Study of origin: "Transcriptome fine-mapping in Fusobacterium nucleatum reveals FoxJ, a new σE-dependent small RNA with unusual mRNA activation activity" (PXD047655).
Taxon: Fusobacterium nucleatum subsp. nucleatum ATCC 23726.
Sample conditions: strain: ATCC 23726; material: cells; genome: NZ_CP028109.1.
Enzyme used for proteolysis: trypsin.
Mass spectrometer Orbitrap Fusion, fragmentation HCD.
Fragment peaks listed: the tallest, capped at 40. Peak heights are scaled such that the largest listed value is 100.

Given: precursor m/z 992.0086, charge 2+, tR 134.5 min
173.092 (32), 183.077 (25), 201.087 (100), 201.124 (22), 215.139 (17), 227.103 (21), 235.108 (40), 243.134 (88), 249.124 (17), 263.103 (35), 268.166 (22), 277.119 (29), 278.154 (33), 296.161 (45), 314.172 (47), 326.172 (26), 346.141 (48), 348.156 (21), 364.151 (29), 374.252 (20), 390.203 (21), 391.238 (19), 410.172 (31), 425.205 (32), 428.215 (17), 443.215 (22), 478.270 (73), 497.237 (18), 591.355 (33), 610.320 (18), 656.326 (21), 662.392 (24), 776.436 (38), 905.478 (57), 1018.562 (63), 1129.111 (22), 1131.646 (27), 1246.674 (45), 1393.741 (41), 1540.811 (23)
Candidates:
- EALEFFDILENALSLMK, probability 50%
- EALEFFDILENAISLMK, probability 50%
Mass alone cannot separate the I and L versions.
Explained peaks, assuming the first:
173.092 32 a2
183.077 25 b2-H2O
201.087 100 b2
201.124 22 int(LS)
215.139 17 int(LE-CO)
227.103 21 unknown
235.108 40 int(FD-CO)
243.134 88 int(LE)
249.124 17 int(EF-CO)
263.103 35 int(FD)
268.166 22 unknown
277.119 29 int(EF)
278.154 33 y2
296.161 45 b3-H2O
314.172 47 b3
326.172 26 unknown
346.141 48 unknown
348.156 21 unknown
364.151 29 unknown
374.252 20 unknown
390.203 21 int(LEF)
391.238 19 y3
410.172 31 int(FFD)
425.205 32 b4-H2O
428.215 17 int(LENA)
443.215 22 b4
478.270 73 y4
497.237 18 unknown
591.355 33 y5
610.320 18 unknown
656.326 21 unknown
662.392 24 y6
776.436 38 y7
905.478 57 y8
1018.562 63 y9
1129.111 22 unknown
1131.646 27 y10
1246.674 45 y11
1393.741 41 y12
1540.811 23 y13